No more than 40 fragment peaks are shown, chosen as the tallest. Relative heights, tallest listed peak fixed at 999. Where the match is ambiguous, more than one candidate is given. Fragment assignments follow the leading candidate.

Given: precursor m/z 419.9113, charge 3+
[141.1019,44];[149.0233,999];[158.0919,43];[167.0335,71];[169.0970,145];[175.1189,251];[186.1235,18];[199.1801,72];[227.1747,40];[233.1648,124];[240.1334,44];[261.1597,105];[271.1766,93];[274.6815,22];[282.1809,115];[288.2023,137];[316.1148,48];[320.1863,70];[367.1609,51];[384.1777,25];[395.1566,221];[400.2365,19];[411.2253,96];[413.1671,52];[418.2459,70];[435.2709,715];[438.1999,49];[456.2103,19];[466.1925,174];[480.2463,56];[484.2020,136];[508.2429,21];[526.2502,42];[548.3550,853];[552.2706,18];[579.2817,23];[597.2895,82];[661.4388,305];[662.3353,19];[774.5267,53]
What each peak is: y1 (175.1189), y2 (288.2023), y3 (435.2709), y4 (548.3550), y4++ (274.6815), y5 (661.4388), y6 (774.5267), b3 (316.1148), b4 (413.1671), b5 (484.2020), b6 (597.2895), y1-NH3 (158.0919), y2-NH3 (271.1766), y3-NH3 (418.2459), b4-H2O (395.1566), b5-H2O (466.1925), b6-H2O (579.2817), a5 (456.2103), internal AP-CO (141.1019), internal AP (169.0970), internal LL-CO (199.1801), internal LL (227.1747), internal LF-CO (233.1648), internal APA (240.1334), internal LF (261.1597), internal PAL (282.1809)
Ranking:
* EDAPALLLFLR - 99%
Formula: C59H96N14O16; Share of listed intensity explained: 72%; Cleavages seen: 8 of 10; Species: Bdellovibrio bacteriovorus; Order not fixed by the main ion series: E1-A3

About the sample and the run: Protein digestion was performed with trypsin. For these spectra the fragmentation method was HCD.